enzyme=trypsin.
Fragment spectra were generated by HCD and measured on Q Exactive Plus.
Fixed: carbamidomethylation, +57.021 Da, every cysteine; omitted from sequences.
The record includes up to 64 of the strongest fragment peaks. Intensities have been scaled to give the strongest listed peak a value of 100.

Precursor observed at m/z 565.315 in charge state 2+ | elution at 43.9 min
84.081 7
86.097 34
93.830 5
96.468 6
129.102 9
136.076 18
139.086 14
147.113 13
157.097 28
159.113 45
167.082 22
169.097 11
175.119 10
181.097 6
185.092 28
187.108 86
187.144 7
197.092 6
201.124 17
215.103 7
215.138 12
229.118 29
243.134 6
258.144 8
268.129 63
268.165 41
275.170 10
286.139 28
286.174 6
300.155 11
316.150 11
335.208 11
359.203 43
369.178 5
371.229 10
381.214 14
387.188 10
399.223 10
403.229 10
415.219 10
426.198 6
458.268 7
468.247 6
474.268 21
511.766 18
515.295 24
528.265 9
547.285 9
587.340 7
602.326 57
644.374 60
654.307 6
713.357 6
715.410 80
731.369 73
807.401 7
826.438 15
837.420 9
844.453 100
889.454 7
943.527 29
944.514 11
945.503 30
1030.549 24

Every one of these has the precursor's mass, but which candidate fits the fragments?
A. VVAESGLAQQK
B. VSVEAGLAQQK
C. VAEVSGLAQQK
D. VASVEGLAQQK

B, which is VSVEAGLAQQK. The matched b and y ions number 8 for A, 12 for B, 9 for C and 8 for D.

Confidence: very strong
Peak annotations:
| m/z | ion |
|---|---|
| 84.081 | imm(K-NH3) |
| 86.097 | imm(L/I) |
| 129.102 | y1-H2O |
| 147.113 | y1 |
| 159.113 | a2 |
| 169.097 | b2-H2O |
| 187.108 | b2 |
| 201.124 | internal VE-CO |
| 229.118 | internal VE |
| 258.144 | y2-NH3 |
| 268.165 | b3-H2O |
| 275.170 | y2 |
| 286.174 | b3 |
| 300.155 | internal VEA |
| 316.150 | internal SVE |
| 387.188 | internal SVEA |
| 403.229 | y3 |
| 415.219 | b4 |
| 468.247 | b5-H2O |
| 474.268 | y4 |
| 644.374 | y6 |
| 715.410 | y7 |
| 826.438 | y8-H2O |
| 844.453 | y8 |
| 943.527 | y9 |
| 1030.549 | y10 |